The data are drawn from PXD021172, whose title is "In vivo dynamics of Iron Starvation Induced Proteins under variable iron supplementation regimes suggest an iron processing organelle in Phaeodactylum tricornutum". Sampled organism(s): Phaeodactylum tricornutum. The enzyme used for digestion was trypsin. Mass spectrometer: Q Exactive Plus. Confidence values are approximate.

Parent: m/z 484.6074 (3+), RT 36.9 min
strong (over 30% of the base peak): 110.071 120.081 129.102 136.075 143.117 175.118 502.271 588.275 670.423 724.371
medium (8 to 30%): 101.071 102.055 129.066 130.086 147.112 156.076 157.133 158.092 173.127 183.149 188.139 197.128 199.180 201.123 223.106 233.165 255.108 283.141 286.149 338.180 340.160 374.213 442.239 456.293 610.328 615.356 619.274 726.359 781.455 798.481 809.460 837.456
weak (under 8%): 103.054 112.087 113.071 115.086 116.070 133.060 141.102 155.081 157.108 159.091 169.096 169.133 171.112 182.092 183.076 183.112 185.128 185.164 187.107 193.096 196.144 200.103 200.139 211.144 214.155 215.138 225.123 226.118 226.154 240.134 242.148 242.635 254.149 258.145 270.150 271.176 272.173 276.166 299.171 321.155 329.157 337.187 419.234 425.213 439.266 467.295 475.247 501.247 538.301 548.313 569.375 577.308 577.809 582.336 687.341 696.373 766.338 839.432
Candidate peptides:
* D[+57.0215]RLPANLIQAQR (very low, 35%)
* [+57.0215]-DRLPANLIQAQR (very low, 35%)
Peak assignments (best match): 175.118 -> y1, 374.213 -> y3, 502.271 -> y4, 615.356 -> y5, 329.157 -> b2, 442.239 -> b3, 270.150 -> b4 2+, 610.328 -> b5, 724.371 -> b6, 837.456 -> b7, 419.234 -> b7 2+, 157.108 -> y1-H2O, 158.092 -> y1-NH3, 286.149 -> y2-NH3, 156.076 -> b2-H2O 2+, 425.213 -> b3-NH3, 582.336 -> a5, 696.373 -> a6, 809.460 -> a7, 283.141 -> int PAN, 299.171 -> int ANL, 101.071 -> imm. Q, 112.087 -> imm. R-NH3